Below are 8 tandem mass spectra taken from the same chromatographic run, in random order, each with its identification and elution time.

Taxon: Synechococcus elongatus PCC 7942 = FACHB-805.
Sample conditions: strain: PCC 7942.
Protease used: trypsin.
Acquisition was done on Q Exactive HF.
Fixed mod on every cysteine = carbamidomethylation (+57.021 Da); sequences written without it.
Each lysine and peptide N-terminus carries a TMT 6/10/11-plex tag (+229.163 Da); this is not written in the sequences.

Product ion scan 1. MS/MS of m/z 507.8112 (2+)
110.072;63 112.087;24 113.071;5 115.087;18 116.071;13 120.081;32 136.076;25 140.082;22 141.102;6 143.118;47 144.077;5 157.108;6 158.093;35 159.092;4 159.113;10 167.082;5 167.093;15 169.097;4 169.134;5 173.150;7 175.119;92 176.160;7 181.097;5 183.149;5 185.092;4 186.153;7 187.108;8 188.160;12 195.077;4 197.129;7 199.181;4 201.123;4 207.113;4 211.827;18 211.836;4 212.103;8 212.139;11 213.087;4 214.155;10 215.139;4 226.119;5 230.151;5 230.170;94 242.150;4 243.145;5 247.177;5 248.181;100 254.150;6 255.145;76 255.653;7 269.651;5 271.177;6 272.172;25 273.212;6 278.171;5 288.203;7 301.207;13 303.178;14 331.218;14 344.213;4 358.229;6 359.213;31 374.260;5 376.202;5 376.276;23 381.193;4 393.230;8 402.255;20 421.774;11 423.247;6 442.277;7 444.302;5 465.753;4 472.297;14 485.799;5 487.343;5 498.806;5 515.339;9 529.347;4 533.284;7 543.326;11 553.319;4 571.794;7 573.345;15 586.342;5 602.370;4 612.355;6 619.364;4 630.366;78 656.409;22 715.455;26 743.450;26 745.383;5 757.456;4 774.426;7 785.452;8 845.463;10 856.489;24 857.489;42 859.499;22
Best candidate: ELTGLPR (confidence 99%)
Ions assigned: imm. R-NH3 at 112.087, y1-H2O+ at 157.108, y1-NH3+ at 158.093, y1+ at 175.119, intact tag at 230.170, y2-NH3+ at 255.145, y2+ at 272.172, a1+ at 331.218, b1+ at 359.213, y4+ at 442.277, a2+ at 444.302, b2+ at 472.297, precursor-H2O++ at 498.806, y5+ at 543.326, b3+ at 573.345, a4+ at 602.370, b4-H2O+ at 612.355, b4+ at 630.366, y6+ at 656.409, a5+ at 715.455, b5+ at 743.450
RT: 37.3 min

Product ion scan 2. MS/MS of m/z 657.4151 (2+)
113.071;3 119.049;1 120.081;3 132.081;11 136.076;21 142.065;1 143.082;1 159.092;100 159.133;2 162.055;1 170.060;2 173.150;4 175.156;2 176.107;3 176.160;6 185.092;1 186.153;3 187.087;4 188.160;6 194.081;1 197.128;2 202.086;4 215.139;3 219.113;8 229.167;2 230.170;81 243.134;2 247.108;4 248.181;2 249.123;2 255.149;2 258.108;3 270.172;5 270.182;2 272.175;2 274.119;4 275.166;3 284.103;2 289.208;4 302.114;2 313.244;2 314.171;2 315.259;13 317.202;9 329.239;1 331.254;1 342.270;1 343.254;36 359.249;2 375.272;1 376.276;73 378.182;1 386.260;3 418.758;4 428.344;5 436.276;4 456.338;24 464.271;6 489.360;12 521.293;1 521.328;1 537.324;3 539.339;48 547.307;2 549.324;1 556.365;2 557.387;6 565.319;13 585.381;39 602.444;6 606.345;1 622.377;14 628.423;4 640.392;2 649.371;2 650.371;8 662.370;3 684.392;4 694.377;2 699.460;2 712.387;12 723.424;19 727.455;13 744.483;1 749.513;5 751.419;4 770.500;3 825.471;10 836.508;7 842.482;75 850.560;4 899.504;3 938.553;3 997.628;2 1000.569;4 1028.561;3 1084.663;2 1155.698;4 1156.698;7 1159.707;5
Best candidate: SFTFILK (confidence 99%)
Ions assigned: imm. F at 120.081, intact tag at 230.170, a1+ at 289.208, b1+ at 317.202, y1-NH3+ at 359.249, y1+ at 376.276, a2+ at 436.276, b2+ at 464.271, y2+ at 489.360, a3+ at 537.324, b3-H2O+ at 547.307, b3+ at 565.319, y3+ at 602.444, a4+ at 684.392, b4-H2O+ at 694.377, b4+ at 712.387, y4+ at 749.513, b5+ at 825.471, y5+ at 850.560, b6+ at 938.553, y6+ at 997.628
RT: 73.4 min

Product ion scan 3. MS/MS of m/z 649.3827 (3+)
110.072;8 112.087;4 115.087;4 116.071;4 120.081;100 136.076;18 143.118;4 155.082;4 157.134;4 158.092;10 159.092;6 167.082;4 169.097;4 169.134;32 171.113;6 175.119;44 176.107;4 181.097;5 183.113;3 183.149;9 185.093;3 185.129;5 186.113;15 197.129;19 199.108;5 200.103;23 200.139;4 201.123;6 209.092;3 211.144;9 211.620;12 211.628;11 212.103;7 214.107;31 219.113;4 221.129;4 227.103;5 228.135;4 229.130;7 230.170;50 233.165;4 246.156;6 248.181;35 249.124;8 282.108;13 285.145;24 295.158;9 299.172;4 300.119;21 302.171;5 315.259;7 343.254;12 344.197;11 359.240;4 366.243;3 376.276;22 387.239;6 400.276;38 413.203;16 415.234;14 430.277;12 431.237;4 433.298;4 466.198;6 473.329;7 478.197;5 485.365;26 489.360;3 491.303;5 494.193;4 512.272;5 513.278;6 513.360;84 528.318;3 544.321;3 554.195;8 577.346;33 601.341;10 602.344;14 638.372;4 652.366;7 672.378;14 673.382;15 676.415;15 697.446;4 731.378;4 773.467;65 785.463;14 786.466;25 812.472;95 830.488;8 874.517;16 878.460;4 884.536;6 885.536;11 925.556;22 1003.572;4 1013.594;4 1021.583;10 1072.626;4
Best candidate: LGIPSDLFTPVFAIAR (confidence 99%)
Ions assigned: imm. R-NH3 at 112.087, imm. F at 120.081, internal GI-CO at 143.118, internal AI-CO at 157.134, y1-NH3+ at 158.092, internal PS-H2O at 167.082, internal PV-CO at 169.134, internal GI at 171.113, y1+ at 175.119, internal TP-H2O at 181.097, internal IP-CO at 183.149, internal PS at 185.093, internal AI at 185.129, internal PV at 197.129, internal TP at 199.108, internal IP at 211.144, internal FA at 219.113, internal FT-CO at 221.129, y2-NH3+ at 229.130, intact tag at 230.170, y2+ at 246.156, internal FT at 249.124, internal PSD-H2O at 282.108, internal PSD at 300.119, a1+ at 315.259, b1+ at 343.254, internal PVF at 344.197, y3+ at 359.240, y7++ at 387.239, b2+ at 400.276, internal IPSD at 413.203, internal PVFA at 415.234, y4+ at 430.277, a3+ at 485.365, b3+ at 513.360, internal PVFAI at 528.318, y5+ at 577.346, y6+ at 676.415, b5+ at 697.446, y7+ at 773.467, b6+ at 812.472, y8+ at 874.517, b7+ at 925.556, y9-H2O+ at 1003.572, y9+ at 1021.583, b8+ at 1072.626
RT: 104.7 min

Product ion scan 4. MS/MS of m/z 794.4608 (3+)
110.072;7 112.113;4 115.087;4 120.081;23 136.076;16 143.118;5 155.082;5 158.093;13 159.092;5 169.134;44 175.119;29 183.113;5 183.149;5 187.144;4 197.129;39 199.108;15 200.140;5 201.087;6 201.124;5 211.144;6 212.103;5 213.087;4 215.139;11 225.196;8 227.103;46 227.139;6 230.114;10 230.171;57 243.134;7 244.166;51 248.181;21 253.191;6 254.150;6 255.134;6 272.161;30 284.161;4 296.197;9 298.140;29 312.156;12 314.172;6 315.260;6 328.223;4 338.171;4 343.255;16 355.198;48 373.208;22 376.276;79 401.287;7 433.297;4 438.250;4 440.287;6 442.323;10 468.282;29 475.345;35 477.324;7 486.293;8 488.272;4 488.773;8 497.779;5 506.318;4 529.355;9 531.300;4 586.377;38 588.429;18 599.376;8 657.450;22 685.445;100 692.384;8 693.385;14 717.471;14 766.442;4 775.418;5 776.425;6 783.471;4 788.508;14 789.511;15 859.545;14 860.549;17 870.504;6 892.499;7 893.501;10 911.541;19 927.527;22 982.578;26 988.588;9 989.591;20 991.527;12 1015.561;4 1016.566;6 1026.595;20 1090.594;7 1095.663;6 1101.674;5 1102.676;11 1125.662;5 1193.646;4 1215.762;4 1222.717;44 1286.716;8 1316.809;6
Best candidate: IVSGVPEAIPVVGSAM(ox)VELLR (confidence 99%)
Ions assigned: y1-NH3+ at 158.093, y1+ at 175.119, intact tag at 230.171, internal GVP at 254.150, internal PVV at 296.197, internal PEA at 298.140, internal EAI at 314.172, a1+ at 315.260, b1+ at 343.255, y3+ at 401.287, b2+ at 442.323, b3+ at 529.355, b4+ at 586.377, a5+ at 657.450, b5+ at 685.445, y7-CH4SO+ at 783.471, y8-CH4SO+ at 870.504, b7+ at 911.541, y9-CH4SO+ at 927.527, b8+ at 982.578, y9+ at 991.527, y10-CH4SO+ at 1026.595, y10+ at 1090.594, b9+ at 1095.663, y11-CH4SO+ at 1125.662, y12-CH4SO+ at 1222.717, y12+ at 1286.716
RT: 89.1 min

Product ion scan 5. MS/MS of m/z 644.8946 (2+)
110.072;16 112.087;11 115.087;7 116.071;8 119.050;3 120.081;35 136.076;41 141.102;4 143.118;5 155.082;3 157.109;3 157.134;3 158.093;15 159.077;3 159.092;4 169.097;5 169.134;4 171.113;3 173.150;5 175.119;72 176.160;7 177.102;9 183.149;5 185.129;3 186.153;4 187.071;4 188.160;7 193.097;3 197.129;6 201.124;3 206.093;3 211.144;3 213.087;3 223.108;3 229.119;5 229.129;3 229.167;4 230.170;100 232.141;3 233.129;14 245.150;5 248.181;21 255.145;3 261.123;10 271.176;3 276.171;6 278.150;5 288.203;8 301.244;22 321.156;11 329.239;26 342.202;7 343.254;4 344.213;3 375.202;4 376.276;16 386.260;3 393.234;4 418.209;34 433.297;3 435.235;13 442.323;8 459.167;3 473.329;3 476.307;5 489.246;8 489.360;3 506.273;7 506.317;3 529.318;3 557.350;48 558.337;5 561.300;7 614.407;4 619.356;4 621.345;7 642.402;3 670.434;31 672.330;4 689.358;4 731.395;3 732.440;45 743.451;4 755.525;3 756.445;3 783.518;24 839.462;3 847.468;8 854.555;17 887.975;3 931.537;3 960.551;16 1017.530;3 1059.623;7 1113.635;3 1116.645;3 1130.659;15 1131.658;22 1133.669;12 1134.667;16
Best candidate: VIDLLAPYR (confidence 99%)
Ions assigned: imm. R-NH3 at 112.087, imm. Y at 136.076, internal AP-CO at 141.102, y1-H2O+ at 157.109, internal LA-CO at 157.134, y1-NH3+ at 158.093, internal AP at 169.097, y1+ at 175.119, internal LA at 185.129, internal ID-CO at 201.124, internal ID at 229.119, intact tag at 230.170, internal PY-CO at 233.129, internal PY at 261.123, a1+ at 301.244, y2-NH3+ at 321.156, b1+ at 329.239, internal IDL at 342.202, y3-NH3+ at 418.209, y3+ at 435.235, b2+ at 442.323, y4-NH3+ at 489.246, y4+ at 506.273, b3+ at 557.350, y5+ at 619.356, b4+ at 670.434, y6+ at 732.440, a5+ at 755.525, b5+ at 783.518, y7+ at 847.468, b6+ at 854.555, y8+ at 960.551
RT: 78.7 min

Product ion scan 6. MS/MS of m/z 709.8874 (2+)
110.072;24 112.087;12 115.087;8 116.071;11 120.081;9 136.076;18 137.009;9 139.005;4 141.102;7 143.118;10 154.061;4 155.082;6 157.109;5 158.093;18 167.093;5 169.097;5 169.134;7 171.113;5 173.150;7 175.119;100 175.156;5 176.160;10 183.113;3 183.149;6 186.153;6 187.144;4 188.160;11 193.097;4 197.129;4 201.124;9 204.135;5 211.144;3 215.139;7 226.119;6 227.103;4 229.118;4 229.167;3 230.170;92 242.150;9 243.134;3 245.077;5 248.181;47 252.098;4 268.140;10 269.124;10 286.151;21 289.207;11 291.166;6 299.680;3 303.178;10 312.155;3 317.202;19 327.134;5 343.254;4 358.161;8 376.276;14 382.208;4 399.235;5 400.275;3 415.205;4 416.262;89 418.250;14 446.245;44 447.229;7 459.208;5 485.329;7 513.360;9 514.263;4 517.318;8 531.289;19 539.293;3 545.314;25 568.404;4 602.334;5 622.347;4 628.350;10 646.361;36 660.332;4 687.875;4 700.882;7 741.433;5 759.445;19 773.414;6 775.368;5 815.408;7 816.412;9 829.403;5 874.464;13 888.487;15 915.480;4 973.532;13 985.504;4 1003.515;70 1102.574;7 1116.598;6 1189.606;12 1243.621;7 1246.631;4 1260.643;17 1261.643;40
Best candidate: SEVTLEDIQR (confidence 99%)
Ions assigned: imm. R-NH3 at 112.087, y1-H2O+ at 157.109, y1-NH3+ at 158.093, y1+ at 175.119, internal VT-H2O at 183.113, internal TL-CO at 187.144, internal TL-H2O at 197.129, internal VT at 201.124, internal TL at 215.139, internal EV at 229.118, intact tag at 230.170, internal IQ at 242.150, internal LE at 243.134, internal ED at 245.077, y2-NH3+ at 286.151, a1+ at 289.207, y2+ at 303.178, b1+ at 317.202, internal LED at 358.161, y3-NH3+ at 399.235, y3+ at 416.262, a2+ at 418.250, b2+ at 446.245, internal TLED at 459.208, y4-NH3+ at 514.263, a3+ at 517.318, y4+ at 531.289, b3+ at 545.314, b4-H2O+ at 628.350, b4+ at 646.361, y5+ at 660.332, precursor-H2O++ at 700.882, b5-H2O+ at 741.433, b5+ at 759.445, y6+ at 773.414, y7+ at 874.464, b6+ at 888.487, y8+ at 973.532, b7-H2O+ at 985.504, b7+ at 1003.515, y9+ at 1102.574, b8+ at 1116.598
RT: 43.2 min

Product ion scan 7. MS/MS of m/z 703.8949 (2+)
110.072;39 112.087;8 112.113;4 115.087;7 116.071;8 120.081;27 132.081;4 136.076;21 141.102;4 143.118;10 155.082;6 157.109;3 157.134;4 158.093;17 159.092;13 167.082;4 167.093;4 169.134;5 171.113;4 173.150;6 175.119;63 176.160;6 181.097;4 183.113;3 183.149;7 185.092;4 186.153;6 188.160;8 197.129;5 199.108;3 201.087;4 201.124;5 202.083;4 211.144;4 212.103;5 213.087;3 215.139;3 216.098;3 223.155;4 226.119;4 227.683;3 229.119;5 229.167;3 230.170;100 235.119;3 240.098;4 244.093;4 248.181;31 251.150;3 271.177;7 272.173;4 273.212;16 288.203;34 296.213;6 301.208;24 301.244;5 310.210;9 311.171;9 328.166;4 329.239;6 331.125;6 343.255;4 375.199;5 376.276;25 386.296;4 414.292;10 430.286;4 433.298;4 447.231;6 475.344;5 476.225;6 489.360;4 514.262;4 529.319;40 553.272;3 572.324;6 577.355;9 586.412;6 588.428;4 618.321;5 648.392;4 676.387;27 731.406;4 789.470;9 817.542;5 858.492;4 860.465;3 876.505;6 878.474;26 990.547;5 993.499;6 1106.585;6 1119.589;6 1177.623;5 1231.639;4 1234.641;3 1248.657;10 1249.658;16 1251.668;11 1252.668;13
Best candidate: ALDFISNEIR (confidence 99%)
Ions assigned: imm. R-NH3 at 112.087, imm. F at 120.081, y1-H2O+ at 157.109, y1-NH3+ at 158.093, y1+ at 175.119, intact tag at 230.170, y2-NH3+ at 271.177, a1+ at 273.212, y2+ at 288.203, b1+ at 301.208, internal SNE at 331.125, a2+ at 386.296, b2+ at 414.292, y4-NH3+ at 514.262, b3+ at 529.319, y5+ at 618.321, a4+ at 648.392, b4+ at 676.387, y6+ at 731.406, b5+ at 789.470, b6-H2O+ at 858.492, y7-H2O+ at 860.465, b6+ at 876.505, y7+ at 878.474, b7+ at 990.547, y8+ at 993.499, y9+ at 1106.585, b8+ at 1119.589
RT: 70.0 min

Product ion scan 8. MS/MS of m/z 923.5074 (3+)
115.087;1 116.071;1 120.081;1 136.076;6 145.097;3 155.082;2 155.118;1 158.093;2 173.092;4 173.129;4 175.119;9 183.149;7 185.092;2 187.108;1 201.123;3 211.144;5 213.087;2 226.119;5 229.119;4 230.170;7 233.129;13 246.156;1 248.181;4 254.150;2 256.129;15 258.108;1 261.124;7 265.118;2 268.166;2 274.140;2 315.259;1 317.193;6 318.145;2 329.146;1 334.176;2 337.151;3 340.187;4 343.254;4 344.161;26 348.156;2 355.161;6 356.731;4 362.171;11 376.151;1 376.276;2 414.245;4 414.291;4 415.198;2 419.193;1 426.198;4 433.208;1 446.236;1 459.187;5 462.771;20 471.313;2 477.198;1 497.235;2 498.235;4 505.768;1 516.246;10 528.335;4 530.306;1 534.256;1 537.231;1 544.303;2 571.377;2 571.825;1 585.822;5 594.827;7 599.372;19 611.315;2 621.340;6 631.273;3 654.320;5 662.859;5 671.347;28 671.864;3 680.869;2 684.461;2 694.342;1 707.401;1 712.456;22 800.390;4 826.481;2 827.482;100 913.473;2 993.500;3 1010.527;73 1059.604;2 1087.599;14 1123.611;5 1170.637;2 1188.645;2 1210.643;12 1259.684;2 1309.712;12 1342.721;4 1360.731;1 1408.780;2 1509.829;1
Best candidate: LAGGAIDPYTATVVSIPIEPQEAAR (confidence 99%)
Ions assigned: imm. Y at 136.076, internal TA-CO at 145.097, internal TA-H2O at 155.082, y1-NH3+ at 158.093, internal TA at 173.092, internal TV-CO at 173.129, y1+ at 175.119, internal IP-CO at 183.149, internal DP-CO at 185.092, internal VS at 187.108, internal TV at 201.123, internal IP at 211.144, internal DP at 213.087, internal PQ at 226.119, internal ID at 229.119, intact tag at 230.170, internal PY-CO at 233.129, y2+ at 246.156, internal TAT-H2O at 256.129, internal QE at 258.108, internal PY at 261.124, internal YT at 265.118, internal TAT at 274.140, a1+ at 315.259, y3+ at 317.193, internal QEA at 329.146, internal EPQ-H2O at 337.151, internal PIE at 340.187, b1+ at 343.254, internal PYT-H2O at 344.161, internal EPQ at 355.161, internal PYT at 362.171, internal DPY at 376.151, b2+ at 414.291, internal PQEA at 426.198, internal PYTA at 433.208, y4+ at 446.236, b3+ at 471.313, internal DPYT at 477.198, internal PQEAA at 497.235, y9++ at 505.768, b4+ at 528.335, internal PYTAT at 534.256, a5+ at 571.377, b5+ at 599.372, y6-NH3+ at 654.320, y6+ at 671.347, a6+ at 684.461, internal PIEPQE at 694.342, b6+ at 712.456, y7+ at 800.390, b7+ at 827.482, y8+ at 913.473, y9-NH3+ at 993.500, y9+ at 1010.527, a9+ at 1059.604, b9+ at 1087.599, y10+ at 1123.611, b10-H2O+ at 1170.637, b10+ at 1188.645, y11+ at 1210.643, b11+ at 1259.684, y12+ at 1309.712, b12-H2O+ at 1342.721, b12+ at 1360.731, y13+ at 1408.780, y14+ at 1509.829
RT: 85.9 min